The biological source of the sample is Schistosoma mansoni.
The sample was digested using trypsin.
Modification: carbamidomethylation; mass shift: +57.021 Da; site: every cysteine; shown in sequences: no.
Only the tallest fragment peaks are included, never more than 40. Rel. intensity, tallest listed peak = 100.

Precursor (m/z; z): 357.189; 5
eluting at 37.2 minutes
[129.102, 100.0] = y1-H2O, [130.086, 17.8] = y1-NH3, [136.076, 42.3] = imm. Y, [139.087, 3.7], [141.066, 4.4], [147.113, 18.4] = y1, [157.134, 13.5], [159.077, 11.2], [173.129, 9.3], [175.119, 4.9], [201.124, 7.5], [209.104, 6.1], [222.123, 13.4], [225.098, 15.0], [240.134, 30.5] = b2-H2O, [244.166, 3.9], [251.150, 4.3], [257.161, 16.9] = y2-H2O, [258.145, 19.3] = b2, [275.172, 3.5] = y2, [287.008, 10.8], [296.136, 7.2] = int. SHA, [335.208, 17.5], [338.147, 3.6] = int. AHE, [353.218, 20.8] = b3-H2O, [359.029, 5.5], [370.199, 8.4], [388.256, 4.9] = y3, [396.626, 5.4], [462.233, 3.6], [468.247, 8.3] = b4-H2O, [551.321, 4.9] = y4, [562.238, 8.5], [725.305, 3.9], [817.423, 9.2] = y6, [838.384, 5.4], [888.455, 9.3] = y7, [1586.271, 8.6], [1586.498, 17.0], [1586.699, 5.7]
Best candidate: EKLDALSHAHEYLQK
Confidence: confident
Calculated mass: 1780.9108 Da
Intensity explained: 62%
Bonds covered: 7 of 14
Observed mass: 1780.909 Da
Residues the ladder does not order: E1-K2, L3-H8, H10-E11